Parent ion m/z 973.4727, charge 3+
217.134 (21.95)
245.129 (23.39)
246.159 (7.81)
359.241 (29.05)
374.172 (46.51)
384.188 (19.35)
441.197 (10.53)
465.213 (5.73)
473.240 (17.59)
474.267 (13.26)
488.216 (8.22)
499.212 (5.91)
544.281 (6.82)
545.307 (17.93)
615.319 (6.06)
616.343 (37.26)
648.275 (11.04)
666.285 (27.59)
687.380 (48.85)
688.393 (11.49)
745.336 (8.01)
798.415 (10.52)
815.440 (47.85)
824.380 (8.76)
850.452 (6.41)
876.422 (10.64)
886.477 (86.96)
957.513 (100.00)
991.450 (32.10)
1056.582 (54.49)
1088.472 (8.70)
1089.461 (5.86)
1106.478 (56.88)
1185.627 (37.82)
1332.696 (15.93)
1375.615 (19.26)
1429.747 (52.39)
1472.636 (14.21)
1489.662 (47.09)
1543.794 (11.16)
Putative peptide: PETHSNPLDDPTANPFEVAAQAAADIAR 0.99
Modifications: none | Chemical formula: C125H192N36O45 | Monoisotopic mass: 2917.3842 Da | Bonds covered: 19 of 27 | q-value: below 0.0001 | Measured neutral mass: 2917.396 Da | Residues the ladder does not order: P1-H4, S5-N6, P7-L8, P11-A13, A27-R28
Peak labels: 957.513 (y10), 886.477 (y9), 1106.478 (b10), 1056.582 (y11), 1429.747 (y14), 687.380 (y7), 815.440 (y8), 1489.662 (b14), 374.172 (internal PFE), 1185.627 (y12), 616.343 (y6), 991.450 (b9), 359.241 (y3), 666.285 (b6), 245.129 (internal PF), 217.134 (internal PF-CO), 384.188 (internal PTAN), 1375.615 (b13), 545.307 (y5), 473.240 (internal PFEV), 1332.696 (y13), 1472.636 (b14-NH3), 474.267 (y4), 1543.794 (y15), 648.275 (b6-H2O), 876.422 (b8), 441.197 (internal PLDD), 798.415 (y8-NH3), 1088.472 (b10-H2O), 488.216 (internal NPFE), 745.336 (b14++), 246.159 (y2), 544.281 (internal PFEVA), 615.319 (internal PFEVAA), 1089.461 (b10-NH3), 465.213 (b4)

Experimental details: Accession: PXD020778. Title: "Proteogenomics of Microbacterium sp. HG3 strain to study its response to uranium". Sample from Microbacterium sp. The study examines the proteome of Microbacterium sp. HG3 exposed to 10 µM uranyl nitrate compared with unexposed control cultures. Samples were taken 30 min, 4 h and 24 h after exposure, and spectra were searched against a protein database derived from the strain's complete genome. The sample: strain: HG3. Proteolytic enzyme: trypsin. Data acquired on Q Exactive HF.